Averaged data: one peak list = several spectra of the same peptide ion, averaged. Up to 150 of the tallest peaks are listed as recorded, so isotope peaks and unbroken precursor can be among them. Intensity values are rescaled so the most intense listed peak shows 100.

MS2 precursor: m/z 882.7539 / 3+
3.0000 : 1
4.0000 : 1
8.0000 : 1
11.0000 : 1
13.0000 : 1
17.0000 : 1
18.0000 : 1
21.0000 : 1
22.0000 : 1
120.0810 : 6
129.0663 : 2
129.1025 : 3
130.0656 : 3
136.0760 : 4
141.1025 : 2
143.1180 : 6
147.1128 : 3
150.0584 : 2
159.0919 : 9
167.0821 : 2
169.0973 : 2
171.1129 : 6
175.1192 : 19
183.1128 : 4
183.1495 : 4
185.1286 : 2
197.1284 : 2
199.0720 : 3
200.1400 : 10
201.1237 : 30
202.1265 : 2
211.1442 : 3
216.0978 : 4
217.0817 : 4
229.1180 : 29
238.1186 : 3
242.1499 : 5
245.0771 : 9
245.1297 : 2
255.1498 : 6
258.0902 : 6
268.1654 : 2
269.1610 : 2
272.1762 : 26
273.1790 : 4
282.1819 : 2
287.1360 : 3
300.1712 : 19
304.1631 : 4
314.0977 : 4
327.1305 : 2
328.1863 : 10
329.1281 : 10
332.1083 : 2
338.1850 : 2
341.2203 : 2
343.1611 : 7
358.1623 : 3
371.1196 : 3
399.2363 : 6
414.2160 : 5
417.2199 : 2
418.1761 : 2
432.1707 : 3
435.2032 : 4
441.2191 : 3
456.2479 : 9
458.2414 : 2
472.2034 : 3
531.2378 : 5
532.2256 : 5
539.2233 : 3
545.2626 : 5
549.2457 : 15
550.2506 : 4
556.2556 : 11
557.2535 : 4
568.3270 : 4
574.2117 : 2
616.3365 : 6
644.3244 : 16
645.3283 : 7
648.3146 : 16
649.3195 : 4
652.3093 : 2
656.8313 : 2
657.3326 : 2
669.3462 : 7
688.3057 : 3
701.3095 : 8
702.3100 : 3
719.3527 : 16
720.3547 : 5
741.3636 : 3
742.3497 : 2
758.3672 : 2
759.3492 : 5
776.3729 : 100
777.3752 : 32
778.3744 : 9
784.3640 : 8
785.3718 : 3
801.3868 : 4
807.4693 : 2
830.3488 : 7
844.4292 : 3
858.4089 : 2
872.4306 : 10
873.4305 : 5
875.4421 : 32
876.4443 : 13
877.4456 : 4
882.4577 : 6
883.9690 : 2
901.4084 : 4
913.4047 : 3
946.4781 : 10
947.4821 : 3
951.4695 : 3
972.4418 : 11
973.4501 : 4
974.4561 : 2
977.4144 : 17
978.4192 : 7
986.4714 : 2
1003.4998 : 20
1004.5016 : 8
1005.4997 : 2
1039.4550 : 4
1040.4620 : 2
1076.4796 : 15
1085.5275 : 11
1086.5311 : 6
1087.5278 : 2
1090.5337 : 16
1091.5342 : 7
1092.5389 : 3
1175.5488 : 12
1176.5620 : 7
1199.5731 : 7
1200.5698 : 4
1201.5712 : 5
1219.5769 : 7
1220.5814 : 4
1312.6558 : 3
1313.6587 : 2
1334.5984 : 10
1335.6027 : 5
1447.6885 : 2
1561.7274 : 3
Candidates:
1. WIVGGMPC(cam)AINIDESGAVGAVNMER, probability 99%
Modified residues: carbamidomethylation on C8; Calculated monoisotopic mass: 2645.2400 Da; Intensity explained: 73%; Bond coverage: 20 of 24; Protein match: Hydrogenase-1 large chain (hyaB, P0ACD8); Position in protein: 232-256
Assignments:
129.0663: GA internal
143.1180: AV-CO internal
159.0919: Imm-W
171.1129: AV internal
175.1192: y1
185.1286: AI internal
199.0720: ES-H2O internal
201.1237: ID-CO internal
202.1265: ID-CO internal isotope
216.0978: SGA internal
217.0817: ES internal
229.1180: ID internal
245.0771: DE internal
258.0902: PC(cam) internal
272.1762: a2
273.1790: a2 isotope
287.1360: y2-NH3
300.1712: b2
304.1631: y2
314.0977: DES-H2O internal
329.1281: PC(cam)A internal
332.1083: DES internal
341.2203: INI internal
343.1611: NID internal
358.1623: IDE internal
399.2363: b3
418.1761: y3-NH3
435.2032: y3
456.2479: INID internal
472.2034: NIDE internal
531.2378: y4-H2O
549.2457: y4
550.2506: y4 isotope
556.2556: PC(cam)AIN internal
557.2535: PC(cam)AIN internal isotope
616.3365: a6
644.3244: b6
645.3283: b6 isotope
648.3146: y5
649.3195: y5 isotope
669.3462: PC(cam)AINI internal
719.3527: y6
720.3547: y6 isotope
758.3672: y7-H2O
759.3492: y7-NH3
776.3729: y7
777.3752: y7 isotope
778.3744: y7 2nd isotope
858.4089: y8-NH3
875.4421: y8
876.4443: y8 isotope
877.4456: y8 2nd isotope
901.4084: b8
946.4781: y9
947.4821: y9 isotope
972.4418: b9
973.4501: b9 isotope
974.4561: b9 2nd isotope
986.4714: y10-NH3
1003.4998: y10
1004.5016: y10 isotope
1005.4997: y10 2nd isotope
1085.5275: b10
1086.5311: b10 isotope
1087.5278: b10 2nd isotope
1090.5337: y11
1091.5342: y11 isotope
1092.5389: y11 2nd isotope
1199.5731: b11
1200.5698: b11 isotope
1201.5712: y12-H2O
1219.5769: y12
1220.5814: y12 isotope
1312.6558: b12
1313.6587: b12 isotope
1334.5984: y13
1335.6027: y13 isotope
1447.6885: y14
1561.7274: y15

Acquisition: The sample was taken from Escherichia coli. Precursors were fragmented using HCD.